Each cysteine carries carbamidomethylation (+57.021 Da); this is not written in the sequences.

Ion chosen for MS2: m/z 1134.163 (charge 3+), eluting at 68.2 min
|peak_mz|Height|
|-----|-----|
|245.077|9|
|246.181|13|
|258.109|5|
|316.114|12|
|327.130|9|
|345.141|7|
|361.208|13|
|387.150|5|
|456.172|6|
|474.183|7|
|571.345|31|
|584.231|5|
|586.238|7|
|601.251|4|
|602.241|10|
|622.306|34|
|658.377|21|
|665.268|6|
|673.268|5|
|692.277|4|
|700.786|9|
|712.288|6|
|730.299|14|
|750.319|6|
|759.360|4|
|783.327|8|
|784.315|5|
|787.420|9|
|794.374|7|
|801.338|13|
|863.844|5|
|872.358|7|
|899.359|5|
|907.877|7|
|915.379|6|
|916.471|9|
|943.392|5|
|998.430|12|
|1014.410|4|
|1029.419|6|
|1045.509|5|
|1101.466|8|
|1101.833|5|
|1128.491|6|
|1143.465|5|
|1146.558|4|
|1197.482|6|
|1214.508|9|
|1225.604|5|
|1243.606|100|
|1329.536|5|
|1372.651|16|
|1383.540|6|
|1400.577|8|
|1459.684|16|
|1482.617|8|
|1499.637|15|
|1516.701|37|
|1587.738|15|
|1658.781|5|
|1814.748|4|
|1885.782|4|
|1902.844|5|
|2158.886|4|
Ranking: {"NVLDENSNSNCSSYAAASSGFTLW[Trp->Kynurenin]DESASGKK": 0.30, "something unlisted": 0.70}
Precursor neutral mass: 3399.467 Da
Interpreted peaks: 1516.701 [y14], 1372.651 [y12], 1128.491 [precursor-NH3(3+)], 1225.604 [y11], 2158.886 [b21-NH3]

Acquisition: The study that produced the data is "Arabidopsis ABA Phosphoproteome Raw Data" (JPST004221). This one is from Arabidopsis thaliana. Sample conditions: strain: Col-0; genotype: wild type; material: root; treatment: abscisic acid (ABA); dose: 50 µM; time: 0 min; extract: phosphopeptide enrichment (HAMMOC). Proteolysis: trypsin. Acquisition: HCD on Q Exactive.